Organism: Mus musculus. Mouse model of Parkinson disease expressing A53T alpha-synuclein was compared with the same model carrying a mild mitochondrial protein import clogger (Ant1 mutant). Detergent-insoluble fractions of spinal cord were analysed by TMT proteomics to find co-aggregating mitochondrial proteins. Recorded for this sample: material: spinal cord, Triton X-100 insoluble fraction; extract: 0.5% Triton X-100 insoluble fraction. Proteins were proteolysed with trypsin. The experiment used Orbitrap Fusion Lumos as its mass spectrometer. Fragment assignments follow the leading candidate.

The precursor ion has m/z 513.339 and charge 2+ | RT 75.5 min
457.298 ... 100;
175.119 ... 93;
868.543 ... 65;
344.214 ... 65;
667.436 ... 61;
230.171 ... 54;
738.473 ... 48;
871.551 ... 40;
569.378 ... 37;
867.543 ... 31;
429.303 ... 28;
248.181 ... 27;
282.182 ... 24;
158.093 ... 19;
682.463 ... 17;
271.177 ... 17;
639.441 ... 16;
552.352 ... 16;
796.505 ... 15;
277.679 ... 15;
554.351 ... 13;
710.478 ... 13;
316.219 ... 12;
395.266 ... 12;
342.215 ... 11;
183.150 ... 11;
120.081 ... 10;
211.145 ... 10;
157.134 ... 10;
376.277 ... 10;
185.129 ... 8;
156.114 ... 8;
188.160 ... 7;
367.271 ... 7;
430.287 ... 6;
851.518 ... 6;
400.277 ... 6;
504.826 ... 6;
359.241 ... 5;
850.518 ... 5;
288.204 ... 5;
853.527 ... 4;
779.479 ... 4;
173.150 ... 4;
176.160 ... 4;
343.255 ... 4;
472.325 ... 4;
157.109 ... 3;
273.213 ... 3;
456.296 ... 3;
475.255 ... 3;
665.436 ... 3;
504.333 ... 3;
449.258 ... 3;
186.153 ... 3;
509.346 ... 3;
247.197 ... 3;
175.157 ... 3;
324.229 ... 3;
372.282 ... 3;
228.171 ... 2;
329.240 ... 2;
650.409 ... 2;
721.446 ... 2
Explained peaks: 157.109 is y1-H2O, 157.134 is internal LA-CO, 158.093 is y1-NH3, 175.119 is y1, 183.150 is internal LP-CO, 185.129 is internal LA, 211.145 is internal LP, 230.171 is intact tag, 271.177 is y2-NH3, 282.182 is internal PLA, 288.204 is y2, 316.219 is a1, 324.229 is internal LPL, 342.215 is y3-NH3, 344.214 is b1, 359.241 is y3, 395.266 is internal LPLA, 429.303 is a2, 457.298 is b2, 472.325 is y4, 504.333 is p-H2O²⁺, 504.826 is p-NH3²⁺, 552.352 is y5-NH3, 554.351 is b3, 569.378 is y5, 639.441 is a4, 650.409 is b4-NH3, 665.436 is y6-NH3, 667.436 is b4, 682.463 is y6, 710.478 is a5, 721.446 is b5-NH3, 738.473 is b5
Interpretation: [TMT6plex]-NLPLALR
P(correct): 0.99
Bonds covered: 6 of 6
Protein: Alpha-1,3/1,6-mannosyltransferase ALG2 (Alg2, Q9DBE8)
Taxon: Mus musculus
Observed mass: 1024.663 Da